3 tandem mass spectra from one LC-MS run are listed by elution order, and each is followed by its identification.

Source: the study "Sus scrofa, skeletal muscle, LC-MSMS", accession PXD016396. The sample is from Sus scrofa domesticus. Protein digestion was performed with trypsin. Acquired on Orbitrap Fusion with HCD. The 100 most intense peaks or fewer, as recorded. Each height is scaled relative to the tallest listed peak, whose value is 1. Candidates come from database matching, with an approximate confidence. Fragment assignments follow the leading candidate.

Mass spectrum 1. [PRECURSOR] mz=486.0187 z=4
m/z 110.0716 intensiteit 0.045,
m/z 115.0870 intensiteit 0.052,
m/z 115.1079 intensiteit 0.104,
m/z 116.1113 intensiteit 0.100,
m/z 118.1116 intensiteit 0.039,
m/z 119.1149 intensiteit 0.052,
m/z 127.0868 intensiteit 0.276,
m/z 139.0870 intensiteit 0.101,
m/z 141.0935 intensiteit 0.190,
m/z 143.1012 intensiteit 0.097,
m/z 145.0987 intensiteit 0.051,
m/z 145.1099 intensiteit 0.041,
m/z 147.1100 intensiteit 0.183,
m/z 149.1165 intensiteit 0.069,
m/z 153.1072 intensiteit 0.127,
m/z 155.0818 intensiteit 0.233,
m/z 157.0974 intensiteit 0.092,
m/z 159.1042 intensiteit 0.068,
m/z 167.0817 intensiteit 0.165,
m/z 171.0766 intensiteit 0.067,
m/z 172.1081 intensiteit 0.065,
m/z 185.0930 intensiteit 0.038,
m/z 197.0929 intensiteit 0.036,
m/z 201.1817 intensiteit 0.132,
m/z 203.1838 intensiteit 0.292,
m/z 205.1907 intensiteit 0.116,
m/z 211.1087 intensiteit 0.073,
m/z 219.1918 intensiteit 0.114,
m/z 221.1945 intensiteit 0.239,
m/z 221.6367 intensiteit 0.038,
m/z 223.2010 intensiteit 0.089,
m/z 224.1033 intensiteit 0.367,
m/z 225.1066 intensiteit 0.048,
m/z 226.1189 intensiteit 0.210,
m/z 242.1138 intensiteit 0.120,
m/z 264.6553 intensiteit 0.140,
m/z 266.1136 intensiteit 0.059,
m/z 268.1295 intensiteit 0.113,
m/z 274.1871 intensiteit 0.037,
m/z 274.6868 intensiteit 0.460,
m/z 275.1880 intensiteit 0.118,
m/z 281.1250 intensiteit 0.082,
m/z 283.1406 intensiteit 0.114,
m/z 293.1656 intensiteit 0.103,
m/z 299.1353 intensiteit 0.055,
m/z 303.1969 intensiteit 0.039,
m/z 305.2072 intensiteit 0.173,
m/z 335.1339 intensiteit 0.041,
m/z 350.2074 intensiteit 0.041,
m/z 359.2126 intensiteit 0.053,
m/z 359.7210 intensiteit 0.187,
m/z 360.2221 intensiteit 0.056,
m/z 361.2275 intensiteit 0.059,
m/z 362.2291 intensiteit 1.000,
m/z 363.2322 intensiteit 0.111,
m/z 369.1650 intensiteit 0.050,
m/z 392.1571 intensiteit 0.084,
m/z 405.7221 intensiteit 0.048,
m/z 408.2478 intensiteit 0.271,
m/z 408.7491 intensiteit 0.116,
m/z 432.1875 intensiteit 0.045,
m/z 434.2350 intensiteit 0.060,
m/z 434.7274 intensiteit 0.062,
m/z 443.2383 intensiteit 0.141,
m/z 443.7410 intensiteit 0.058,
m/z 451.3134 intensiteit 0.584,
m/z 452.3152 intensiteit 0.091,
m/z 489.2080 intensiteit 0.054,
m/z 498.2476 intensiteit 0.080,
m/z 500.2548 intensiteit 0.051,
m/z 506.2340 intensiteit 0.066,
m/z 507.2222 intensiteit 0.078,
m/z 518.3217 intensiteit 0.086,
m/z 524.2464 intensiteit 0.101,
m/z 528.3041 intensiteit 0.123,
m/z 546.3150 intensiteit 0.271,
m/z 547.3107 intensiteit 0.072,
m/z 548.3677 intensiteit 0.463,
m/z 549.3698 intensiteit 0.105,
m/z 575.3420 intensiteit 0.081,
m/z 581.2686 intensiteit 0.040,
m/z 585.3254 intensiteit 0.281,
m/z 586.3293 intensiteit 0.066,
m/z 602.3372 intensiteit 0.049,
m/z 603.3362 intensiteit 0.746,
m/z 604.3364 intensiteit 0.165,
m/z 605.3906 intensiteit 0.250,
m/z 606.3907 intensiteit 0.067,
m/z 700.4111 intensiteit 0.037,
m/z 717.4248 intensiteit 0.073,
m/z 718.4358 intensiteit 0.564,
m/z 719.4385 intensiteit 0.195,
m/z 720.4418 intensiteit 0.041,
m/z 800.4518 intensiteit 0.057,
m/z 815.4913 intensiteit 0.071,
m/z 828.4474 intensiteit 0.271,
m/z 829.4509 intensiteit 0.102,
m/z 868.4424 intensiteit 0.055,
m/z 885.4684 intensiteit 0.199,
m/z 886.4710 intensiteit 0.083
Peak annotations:
- 362.2291: b1
- 603.3362: b4
- 451.3134: y1
- 718.4358: y4
- 548.3677: y2
- 274.6868: y2^2
- 224.1033: internal PSG-H2O
- 585.3254: b4-H2O
- 127.0868: internal GP-CO
- 546.3150: b3
- 828.4474: b6
- 408.2478: y5^2
- 605.3906: y3
- 155.0818: internal GP
- 226.1189: internal PQ
- 885.4684: b7
- 719.4385: y4 13C
- 359.7210: y4^2
- 604.3364: b4 13C
- 528.3041: b3-H2O
- 242.1138: internal PSG
- 275.1880: y2^2 13C
- 408.7491: y5^2 13C
- 283.1406: internal GPQ
- 268.1295: internal GPP(ox)
- 363.2322: b1 13C
- 549.3698: y2 13C
- 115.1079: reporter
- 829.4509: b6 13C
- 524.2464: internal PSGPQG
- 116.1113: reporter
- 452.3152: y1 13C
- 518.3217: a3
- 886.4710: b7 13C
- 575.3420: a4
- 815.4913: y5
- 606.3907: y3 13C
- 171.0766: internal P(ox)G
- 586.3293: b4-H2O 13C
- 800.4518: a6
- 360.2221: y4^2 13C
- 299.1353: internal GPSG
- 868.4424: b7-NH3
- 119.1149: reporter
- 225.1066: internal PSG-H2O 13C
- 720.4418: y4 13C2
- 118.1116: reporter
- 303.1969: y3^2
Ranking:
  (itraq8)-GPSGPQGPSGPP(ox)GPK(itraq8), probability 0.90
Chemical formula: C71[13C]14H137N23[15N]2O26 | Theoretical neutral mass: 1940.0577 Da | Precursor error: -6.2 ppm | Share of listed intensity explained: 68% | Protein match: Alpha1 chain of type I collagen (COL1A1, A0A1S7J210) | Protein positions: 418-432 | Taxon: Sus scrofa | Neutral mass: 1940.046 Da

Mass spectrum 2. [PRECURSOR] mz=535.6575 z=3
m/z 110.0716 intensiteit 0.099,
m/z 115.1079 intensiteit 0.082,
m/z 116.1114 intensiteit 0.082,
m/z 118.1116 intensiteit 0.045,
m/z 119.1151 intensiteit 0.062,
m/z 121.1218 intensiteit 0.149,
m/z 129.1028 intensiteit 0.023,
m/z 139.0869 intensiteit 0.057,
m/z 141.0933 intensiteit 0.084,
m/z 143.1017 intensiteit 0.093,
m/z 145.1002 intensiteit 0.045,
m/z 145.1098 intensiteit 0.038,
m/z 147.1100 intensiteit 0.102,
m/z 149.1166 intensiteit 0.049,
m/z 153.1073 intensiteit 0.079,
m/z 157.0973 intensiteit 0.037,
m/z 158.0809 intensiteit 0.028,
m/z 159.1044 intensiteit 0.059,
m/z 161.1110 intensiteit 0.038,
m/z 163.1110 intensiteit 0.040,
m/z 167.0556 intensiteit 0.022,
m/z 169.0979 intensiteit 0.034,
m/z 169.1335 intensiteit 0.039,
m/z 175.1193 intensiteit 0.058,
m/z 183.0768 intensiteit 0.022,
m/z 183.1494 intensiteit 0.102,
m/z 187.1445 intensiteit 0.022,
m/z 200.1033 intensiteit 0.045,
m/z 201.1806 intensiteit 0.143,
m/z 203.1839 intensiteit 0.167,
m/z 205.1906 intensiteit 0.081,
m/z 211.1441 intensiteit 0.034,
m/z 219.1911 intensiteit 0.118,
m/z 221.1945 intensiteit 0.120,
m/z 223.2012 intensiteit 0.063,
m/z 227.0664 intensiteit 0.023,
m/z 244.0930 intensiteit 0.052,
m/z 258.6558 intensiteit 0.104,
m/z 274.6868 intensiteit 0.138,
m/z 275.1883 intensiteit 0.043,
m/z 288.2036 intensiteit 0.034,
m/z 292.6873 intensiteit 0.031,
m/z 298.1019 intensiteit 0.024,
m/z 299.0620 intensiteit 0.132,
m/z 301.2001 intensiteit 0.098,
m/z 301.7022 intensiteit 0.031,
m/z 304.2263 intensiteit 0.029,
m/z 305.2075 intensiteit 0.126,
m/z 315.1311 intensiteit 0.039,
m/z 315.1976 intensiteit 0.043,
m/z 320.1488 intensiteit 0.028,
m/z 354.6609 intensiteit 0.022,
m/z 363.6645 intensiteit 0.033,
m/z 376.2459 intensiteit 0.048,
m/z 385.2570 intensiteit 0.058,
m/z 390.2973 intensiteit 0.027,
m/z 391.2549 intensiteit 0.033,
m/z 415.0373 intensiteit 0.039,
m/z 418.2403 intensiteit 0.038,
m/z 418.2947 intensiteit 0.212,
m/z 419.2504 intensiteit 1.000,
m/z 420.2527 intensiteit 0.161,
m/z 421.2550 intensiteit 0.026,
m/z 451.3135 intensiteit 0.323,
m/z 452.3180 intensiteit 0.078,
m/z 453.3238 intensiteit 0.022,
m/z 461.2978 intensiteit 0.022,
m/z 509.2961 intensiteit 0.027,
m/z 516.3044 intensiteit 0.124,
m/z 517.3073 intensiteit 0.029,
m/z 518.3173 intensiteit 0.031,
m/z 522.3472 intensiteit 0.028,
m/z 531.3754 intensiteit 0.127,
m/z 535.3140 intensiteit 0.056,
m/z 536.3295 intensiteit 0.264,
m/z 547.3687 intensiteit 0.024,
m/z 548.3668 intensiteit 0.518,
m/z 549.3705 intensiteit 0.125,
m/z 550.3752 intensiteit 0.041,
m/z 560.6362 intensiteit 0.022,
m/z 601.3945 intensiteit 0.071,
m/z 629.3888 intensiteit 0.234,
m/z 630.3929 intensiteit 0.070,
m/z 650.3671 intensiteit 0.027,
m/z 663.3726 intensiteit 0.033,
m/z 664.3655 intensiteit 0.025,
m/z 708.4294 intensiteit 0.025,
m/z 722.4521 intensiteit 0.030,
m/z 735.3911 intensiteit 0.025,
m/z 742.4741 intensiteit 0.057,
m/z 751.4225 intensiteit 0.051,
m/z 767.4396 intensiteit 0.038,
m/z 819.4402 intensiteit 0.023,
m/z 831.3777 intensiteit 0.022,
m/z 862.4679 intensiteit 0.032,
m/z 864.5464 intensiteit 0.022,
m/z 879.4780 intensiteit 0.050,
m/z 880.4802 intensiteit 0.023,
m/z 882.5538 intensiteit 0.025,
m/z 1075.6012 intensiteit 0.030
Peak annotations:
- 419.2504: b1
- 548.3668: y2
- 451.3135: y1
- 629.3888: b3
- 420.2527: b1 13C
- 121.1218: reporter
- 274.6868: y2^2
- 549.3705: y2 13C
- 516.3044: b2
- 116.1114: reporter
- 115.1079: reporter
- 452.3180: y1 13C
- 601.3945: a3
- 630.3929: b3 13C
- 119.1151: reporter
- 742.4741: b4
- 118.1116: reporter
- 275.1883: y2^2 13C
- 550.3752: y2 13C2
- 391.2549: a1
- 517.3073: b2 13C
- 421.2550: b1 13C2
- 453.3238: y1 13C2
Ranking:
  (itraq8)-NPIIAQDPK(itraq8) with an M+1 precursor, probability 0.98
Chemical formula: C58[13C]14H122N18[15N]2O20 | Theoretical neutral mass: 1602.9555 Da | Share of listed intensity explained: 45% | Neutral mass: 1603.951 Da (M+1 peak)

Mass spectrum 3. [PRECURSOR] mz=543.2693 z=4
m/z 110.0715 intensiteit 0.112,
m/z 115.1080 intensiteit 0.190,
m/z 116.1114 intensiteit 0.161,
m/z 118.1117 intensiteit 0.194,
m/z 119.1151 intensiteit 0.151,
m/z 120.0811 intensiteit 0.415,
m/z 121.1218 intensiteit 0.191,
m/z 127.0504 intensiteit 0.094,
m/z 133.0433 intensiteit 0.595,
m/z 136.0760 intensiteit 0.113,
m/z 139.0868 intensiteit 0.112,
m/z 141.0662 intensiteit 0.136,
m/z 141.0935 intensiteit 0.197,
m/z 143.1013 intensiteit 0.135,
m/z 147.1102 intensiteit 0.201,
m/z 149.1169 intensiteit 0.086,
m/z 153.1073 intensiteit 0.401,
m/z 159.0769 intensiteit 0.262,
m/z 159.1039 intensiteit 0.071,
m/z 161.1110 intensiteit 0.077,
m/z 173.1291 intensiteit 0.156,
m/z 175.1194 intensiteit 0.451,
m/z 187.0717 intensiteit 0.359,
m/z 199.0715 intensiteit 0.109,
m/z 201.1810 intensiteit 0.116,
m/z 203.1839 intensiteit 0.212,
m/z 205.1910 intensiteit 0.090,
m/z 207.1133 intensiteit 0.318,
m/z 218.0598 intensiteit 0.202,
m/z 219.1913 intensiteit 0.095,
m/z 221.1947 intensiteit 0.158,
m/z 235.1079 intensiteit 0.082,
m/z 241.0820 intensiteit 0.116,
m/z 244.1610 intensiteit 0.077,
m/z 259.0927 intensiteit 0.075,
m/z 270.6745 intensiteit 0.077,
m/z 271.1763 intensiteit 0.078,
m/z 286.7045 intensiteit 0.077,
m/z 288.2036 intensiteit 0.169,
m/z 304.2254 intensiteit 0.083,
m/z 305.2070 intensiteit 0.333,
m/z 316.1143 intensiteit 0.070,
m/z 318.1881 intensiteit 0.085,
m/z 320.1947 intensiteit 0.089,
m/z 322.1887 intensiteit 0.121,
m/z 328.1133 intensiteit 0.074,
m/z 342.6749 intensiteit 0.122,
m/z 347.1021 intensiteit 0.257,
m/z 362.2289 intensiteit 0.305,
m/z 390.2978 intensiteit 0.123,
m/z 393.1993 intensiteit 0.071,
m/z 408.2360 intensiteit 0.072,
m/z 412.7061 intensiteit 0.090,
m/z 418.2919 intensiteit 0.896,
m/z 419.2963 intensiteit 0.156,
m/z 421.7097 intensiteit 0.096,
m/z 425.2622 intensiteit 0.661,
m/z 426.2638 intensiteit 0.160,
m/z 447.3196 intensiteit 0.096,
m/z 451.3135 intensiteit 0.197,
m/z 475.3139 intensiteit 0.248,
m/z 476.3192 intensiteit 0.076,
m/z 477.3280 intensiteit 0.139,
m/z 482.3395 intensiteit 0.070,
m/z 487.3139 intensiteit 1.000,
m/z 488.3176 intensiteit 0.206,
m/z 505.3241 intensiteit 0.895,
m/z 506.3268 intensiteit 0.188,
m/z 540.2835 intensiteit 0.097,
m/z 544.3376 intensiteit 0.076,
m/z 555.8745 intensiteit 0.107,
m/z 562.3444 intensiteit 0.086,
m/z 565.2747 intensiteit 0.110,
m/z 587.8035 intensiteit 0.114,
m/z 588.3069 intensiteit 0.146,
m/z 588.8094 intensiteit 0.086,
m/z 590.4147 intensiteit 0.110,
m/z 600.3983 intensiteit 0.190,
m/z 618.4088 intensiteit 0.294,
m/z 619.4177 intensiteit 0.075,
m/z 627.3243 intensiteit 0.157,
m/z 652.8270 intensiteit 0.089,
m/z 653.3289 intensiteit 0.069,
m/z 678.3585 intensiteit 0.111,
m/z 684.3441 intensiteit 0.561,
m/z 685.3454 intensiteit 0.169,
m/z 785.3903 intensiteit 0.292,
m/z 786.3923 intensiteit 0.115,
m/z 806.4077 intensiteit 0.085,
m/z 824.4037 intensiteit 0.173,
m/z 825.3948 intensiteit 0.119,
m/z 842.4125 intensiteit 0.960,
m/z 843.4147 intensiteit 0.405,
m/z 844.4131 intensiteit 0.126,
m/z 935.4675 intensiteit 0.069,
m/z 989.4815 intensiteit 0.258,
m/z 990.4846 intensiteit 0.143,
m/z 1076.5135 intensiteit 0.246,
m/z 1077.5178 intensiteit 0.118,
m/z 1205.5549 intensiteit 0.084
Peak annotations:
- 487.3139: b2-H2O
- 842.4125: y8
- 505.3241: b2
- 425.2622: y3
- 133.0433: imm(C(cam))
- 684.3441: y6
- 175.1194: y1
- 843.4147: y8 13C
- 187.0717: internal GE
- 207.1133: internal SF-CO
- 618.4088: b3
- 785.3903: y7
- 159.0769: internal GT
- 989.4815: y9
- 347.1021: internal C(cam)GE
- 1076.5135: y10
- 488.3176: b2-H2O 13C
- 218.0598: internal C(cam)G
- 118.1117: reporter
- 121.1218: reporter
- 115.1080: reporter
- 600.3983: b3-H2O
- 506.3268: b2 13C
- 824.4037: y8-H2O
- 288.2036: y2
- 685.3454: y6 13C
- 116.1114: reporter
- 426.2638: y3 13C
- 627.3243: y5
- 119.1151: reporter
- 990.4846: y9 13C
- 141.0662: internal GT-H2O
- 844.4131: y8 13C2
- 390.2978: a1
- 342.6749: y6^2
- 1077.5178: y10 13C
- 241.0820: internal EE-H2O
- 786.3923: y7 13C
- 110.0715: imm(H)
- 590.4147: a3
- 421.7097: y8^2
- 412.7061: y8-H2O^2
- 1205.5549: y11
- 235.1079: internal SF
- 271.1763: y2-NH3
- 259.0927: internal EE
- 619.4177: b3 13C
- 408.2360: y3-NH3
- 393.1993: y7^2
- 316.1143: internal GEE
Ranking:
  (itraq8)-LSLC(cam)GEESFGTGSDHIR with an M+1 precursor, probability 0.99
Chemical formula: C84[13C]7H145N26[15N]O32S | Theoretical neutral mass: 2168.0475 Da | Share of listed intensity explained: 62% | Neutral mass: 2169.048 Da (M+1 peak)